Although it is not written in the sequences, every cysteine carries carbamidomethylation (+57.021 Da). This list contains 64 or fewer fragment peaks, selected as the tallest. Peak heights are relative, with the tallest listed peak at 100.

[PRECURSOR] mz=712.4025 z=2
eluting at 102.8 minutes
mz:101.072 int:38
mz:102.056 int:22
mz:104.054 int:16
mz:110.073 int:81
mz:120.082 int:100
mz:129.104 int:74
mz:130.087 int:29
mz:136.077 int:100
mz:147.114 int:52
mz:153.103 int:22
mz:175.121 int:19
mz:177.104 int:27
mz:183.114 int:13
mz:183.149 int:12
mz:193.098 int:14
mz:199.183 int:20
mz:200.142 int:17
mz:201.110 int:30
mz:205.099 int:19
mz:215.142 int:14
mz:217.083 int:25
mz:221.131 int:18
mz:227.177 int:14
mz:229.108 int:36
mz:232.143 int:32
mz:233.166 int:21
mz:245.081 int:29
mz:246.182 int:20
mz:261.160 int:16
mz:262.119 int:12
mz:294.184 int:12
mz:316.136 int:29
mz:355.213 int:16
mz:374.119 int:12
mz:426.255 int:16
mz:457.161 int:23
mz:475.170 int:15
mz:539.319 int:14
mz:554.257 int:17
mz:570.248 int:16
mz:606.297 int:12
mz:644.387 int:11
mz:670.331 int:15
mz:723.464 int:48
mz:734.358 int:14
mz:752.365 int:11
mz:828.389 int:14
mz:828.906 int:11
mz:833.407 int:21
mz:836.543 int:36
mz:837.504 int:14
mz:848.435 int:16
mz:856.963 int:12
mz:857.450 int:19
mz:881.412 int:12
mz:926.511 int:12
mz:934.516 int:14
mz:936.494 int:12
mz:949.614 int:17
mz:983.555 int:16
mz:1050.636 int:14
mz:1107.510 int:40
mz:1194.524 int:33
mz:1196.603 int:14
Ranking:
1. DEETLIALLAHAK (secure, 99%)
Mass error: +13.1 ppm | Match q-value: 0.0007 | From protein: Peptidyl-tRNA hydrolase 2, mitochondrial (PTRH2, Q9Y3E5) | Position in protein: 122-134 | Species: Homo sapiens | Observed mass: 1422.790 Da | Termini: one end was not made by the enzyme | Stretches of unproven order: D1-E2, A7-L9, H11-A12
Annotation: y1 at 147.114, y3 at 355.213, y4 at 426.255, y7 at 723.464, y8 at 836.543, y9 at 949.614, b2 at 245.081, b3 at 374.119, b4 at 475.170, y1-H2O at 129.104, y1-NH3 at 130.087, y2-H2O at 200.142, b4-H2O at 457.161, b5-H2O at 570.248, a2 at 217.083, immonium E at 102.056, immonium H at 110.073

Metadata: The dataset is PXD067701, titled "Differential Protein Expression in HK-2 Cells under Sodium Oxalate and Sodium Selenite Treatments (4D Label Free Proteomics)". In terms of species, the sample is from Homo sapiens. Sample conditions: strain: HK-2; material: cells. Proteolysis: trypsin. Fragmentation was carried out by HCD, with Q Exactive as the instrument.